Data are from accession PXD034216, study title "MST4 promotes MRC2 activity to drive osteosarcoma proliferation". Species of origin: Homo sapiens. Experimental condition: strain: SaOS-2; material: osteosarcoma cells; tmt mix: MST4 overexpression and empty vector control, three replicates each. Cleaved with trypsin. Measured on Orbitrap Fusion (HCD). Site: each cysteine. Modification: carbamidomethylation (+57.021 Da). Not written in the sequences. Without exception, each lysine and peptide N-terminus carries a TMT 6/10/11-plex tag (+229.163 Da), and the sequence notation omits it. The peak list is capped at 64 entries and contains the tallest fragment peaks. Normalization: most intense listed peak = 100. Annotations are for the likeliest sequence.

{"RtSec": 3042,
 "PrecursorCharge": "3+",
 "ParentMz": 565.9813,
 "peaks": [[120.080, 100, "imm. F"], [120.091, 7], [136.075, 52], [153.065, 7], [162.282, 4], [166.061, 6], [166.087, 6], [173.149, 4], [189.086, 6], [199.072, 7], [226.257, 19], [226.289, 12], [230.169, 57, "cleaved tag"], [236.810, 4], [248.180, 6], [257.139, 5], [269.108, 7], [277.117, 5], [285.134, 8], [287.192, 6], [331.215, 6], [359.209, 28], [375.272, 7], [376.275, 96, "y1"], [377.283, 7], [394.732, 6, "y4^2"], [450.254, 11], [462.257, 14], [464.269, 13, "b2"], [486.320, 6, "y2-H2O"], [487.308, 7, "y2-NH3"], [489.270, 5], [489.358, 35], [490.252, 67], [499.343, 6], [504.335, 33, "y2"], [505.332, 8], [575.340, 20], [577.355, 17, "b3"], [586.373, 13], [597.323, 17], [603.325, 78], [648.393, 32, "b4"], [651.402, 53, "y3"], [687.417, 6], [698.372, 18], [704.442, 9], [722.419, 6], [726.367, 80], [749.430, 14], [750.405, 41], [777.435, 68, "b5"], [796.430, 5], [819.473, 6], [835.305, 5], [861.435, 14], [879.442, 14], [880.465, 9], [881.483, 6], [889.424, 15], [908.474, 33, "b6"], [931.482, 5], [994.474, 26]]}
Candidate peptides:
1. FSLAEMHFQK (confidence 99%)
Modifications: only the fixed ones
Elemental formula: C73[13C]8H124N16[15N]2O19S
Calculated mass: 1694.9220 Da
Precursor mass error: +0.0 ppm
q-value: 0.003
Precursor neutral mass: 1694.922 Da
Residues whose order the peaks leave open: F1-S2